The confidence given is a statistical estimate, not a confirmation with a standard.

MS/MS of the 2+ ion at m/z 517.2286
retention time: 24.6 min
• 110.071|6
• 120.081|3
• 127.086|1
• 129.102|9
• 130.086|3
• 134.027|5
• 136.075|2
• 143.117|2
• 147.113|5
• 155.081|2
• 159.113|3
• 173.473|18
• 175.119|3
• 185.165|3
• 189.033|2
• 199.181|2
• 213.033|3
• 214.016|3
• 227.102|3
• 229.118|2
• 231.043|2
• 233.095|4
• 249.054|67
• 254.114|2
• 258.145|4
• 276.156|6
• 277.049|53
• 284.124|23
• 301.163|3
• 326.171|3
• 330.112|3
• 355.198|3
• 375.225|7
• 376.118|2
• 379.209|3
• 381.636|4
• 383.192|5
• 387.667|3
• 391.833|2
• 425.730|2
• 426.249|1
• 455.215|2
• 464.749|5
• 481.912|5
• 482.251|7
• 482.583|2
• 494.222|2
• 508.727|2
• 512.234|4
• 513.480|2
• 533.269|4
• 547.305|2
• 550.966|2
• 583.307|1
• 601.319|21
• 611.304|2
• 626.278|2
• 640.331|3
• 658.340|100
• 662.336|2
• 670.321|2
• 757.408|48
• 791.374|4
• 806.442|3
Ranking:
1) DC(cm)VGPEVEK	0.99
PTMs: carboxymethylation on C2; Formula: C42H68N10O18S; Bond coverage: 6 of 8; Neutral mass: 1032.443 Da; Residues the ladder does not order: D1-C2, P5-E6
Peak assignments:
127.086: int. GP-CO
129.102: y1-H2O
130.086: y1-NH3
147.113: y1
155.081: int. GP
227.102: int. PE
229.118: int. EV
249.054: a2
258.145: y2-H2O
276.156: y2
277.049: b2
284.124: int. GPE
301.163: y5++
326.171: int. PEV
375.225: y3
376.118: b3
379.209: y7++
383.192: int. VGPE
455.215: int. PEVE
583.307: y5-H2O
601.319: y5
640.331: y6-H2O
658.340: y6
757.408: y7

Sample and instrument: The sample comes from Sus scrofa. Experimental condition: material: vocal fold; treatment: native (not decellularized). Proteolysis was carried out with trypsin. The experiment used Orbitrap Fusion as its mass spectrometer.